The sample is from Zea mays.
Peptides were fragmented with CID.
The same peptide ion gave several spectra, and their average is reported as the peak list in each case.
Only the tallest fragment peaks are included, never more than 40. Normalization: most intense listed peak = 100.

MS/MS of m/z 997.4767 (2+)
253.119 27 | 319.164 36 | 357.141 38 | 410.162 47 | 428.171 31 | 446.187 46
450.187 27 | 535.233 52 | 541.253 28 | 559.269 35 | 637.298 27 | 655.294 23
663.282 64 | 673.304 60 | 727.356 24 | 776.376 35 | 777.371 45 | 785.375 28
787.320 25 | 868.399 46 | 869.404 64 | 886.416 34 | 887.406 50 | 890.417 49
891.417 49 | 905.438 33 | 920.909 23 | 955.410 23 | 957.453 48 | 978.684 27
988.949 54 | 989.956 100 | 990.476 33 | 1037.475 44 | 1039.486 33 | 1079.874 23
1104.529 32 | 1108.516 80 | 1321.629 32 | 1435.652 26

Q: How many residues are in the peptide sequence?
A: Residue count: 19.

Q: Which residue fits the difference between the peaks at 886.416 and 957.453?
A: Gap 71.037: alanine (A), residue mass 71.037.

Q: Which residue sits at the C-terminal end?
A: The residue is lysine (K).

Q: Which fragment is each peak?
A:
- y3, 319.164
- y5, 535.233
- y6, 663.282
- y7, 776.376
- y8, 890.417
- y9, 1037.475
- y10, 1108.516
- y12, 1321.629
- y13, 1435.652
- b5, 446.187
- b6, 559.269
- b7, 673.304
- b9, 886.416
- b10, 957.453
- b11, 1104.529
- b4-H2O, 357.141
- b5-H2O, 428.171
- b6-H2O, 541.253
- b7-H2O, 655.294
- b9-H2O, 868.399
- b9-NH3, 869.404
- prec-NH3^2+, 988.949
- y8 isotope, 891.417

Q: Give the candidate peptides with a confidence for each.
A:
* EGSTAINNVAFNLQESDGK: 0.99

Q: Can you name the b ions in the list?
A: b5, b6, b7, b9, b10 and b11.

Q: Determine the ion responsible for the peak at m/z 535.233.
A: m/z 535.233 is assigned as y5, that is, the last 5 residues (ESDGK), charge 1+.

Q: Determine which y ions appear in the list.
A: y3, y5, y6, y7, y8, y9, y10, y12 and y13.